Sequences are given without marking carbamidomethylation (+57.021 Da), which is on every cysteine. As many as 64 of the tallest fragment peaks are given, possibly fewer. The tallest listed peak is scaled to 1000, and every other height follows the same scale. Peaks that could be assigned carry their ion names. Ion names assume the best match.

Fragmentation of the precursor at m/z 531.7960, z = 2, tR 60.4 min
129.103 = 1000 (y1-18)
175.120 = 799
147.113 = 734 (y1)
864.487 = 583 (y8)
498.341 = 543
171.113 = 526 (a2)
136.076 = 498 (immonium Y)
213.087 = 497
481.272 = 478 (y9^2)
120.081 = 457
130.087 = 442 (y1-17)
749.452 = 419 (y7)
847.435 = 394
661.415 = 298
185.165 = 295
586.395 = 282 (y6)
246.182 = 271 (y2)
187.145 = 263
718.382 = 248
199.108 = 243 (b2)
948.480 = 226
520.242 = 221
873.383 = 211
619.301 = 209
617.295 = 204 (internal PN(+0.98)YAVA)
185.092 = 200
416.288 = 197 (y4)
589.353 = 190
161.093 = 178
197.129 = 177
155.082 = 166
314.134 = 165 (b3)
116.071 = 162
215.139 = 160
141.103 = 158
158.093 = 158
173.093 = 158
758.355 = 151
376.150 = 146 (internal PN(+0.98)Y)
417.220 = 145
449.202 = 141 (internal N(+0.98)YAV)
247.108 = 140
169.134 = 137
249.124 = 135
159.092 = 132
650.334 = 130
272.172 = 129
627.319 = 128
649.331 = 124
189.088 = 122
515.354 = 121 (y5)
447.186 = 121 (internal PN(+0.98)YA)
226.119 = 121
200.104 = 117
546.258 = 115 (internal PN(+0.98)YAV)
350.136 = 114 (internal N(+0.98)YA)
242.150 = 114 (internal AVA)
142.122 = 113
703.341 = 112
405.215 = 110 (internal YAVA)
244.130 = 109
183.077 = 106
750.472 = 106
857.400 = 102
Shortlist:
* TPN(+0.98)YAVAVVK, very high
Calculated mass: 1061.5757 Da
Mass error: +1.6 ppm
Explained intensity: 45%
Bond coverage: 8 of 9
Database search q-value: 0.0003
Protein match: Transferrin (692564, O97158)
Location: 452-461
Organism: Bombyx mori

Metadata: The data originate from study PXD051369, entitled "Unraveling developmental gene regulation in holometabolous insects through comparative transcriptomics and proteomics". Organism of origin: Bombyx mori. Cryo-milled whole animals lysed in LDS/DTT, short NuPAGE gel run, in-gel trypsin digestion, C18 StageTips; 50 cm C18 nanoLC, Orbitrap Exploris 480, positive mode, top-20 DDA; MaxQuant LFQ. Conditions of this sample: material: whole animal; time: pupa, day 3 post-pupation; stage: pupa. Protease for the digest: trypsin. Mass spectrometer Orbitrap Exploris 480, fragmentation HCD.